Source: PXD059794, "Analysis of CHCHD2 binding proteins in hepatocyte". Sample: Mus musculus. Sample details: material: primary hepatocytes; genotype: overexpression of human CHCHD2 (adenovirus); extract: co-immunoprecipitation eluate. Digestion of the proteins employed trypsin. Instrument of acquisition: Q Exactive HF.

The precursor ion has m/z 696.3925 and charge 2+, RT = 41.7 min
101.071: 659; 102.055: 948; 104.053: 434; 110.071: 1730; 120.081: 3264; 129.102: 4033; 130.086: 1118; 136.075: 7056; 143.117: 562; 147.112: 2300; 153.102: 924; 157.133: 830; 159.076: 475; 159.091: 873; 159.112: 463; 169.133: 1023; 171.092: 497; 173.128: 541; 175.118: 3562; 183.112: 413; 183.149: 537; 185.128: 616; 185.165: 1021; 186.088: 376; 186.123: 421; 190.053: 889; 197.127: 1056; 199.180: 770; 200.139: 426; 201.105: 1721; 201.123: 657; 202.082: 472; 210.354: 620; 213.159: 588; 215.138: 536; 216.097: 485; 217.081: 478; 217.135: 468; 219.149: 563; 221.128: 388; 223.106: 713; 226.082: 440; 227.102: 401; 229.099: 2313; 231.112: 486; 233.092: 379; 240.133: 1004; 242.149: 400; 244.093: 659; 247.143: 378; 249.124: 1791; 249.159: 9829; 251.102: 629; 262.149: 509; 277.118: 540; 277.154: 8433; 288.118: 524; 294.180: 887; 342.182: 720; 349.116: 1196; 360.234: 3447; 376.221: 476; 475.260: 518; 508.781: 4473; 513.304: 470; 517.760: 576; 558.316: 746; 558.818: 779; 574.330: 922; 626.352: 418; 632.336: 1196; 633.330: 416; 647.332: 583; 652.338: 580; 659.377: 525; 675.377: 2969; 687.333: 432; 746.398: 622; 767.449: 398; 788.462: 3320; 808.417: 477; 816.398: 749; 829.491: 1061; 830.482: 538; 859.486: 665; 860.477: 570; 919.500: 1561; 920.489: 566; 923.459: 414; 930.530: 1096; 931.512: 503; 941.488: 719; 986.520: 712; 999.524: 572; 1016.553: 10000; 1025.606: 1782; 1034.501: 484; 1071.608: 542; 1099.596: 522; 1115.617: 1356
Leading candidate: YIVPMITVDGKR, probability 0.99
Chemical formula: C63H106N16O17S
Precursor mass error: +4.4 ppm
Backbone bonds with an ion: 9 of 11
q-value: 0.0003
Observed mass: 1390.770 Da
Stretches of unproven order: Y1-I2, G10-K11
Fragment matches: 1016.553: y9, 249.159: a2, 277.154: b2, 136.075: imm. Y, 508.781: y9(2+), 175.118: y1, 360.234: y3, 788.462: y7, 675.377: y6, 229.099: PM internal, 201.105: PM-CO internal, 919.500: y8, 1115.617: y10, 197.127: VP internal, 169.133: VP-CO internal, 185.165: IV-CO internal, 574.330: y5, 558.818: y10(2+) 13C, 558.316: y10(2+), 342.182: PMI internal, 201.123: TV internal, 213.159: IV internal, 999.524: y9-NH3, 173.128: TV-CO internal, 215.138: IT internal, 475.260: y4, 376.221: b3, 104.053: imm. M, 186.123: GK internal, 183.112: TV-H2O internal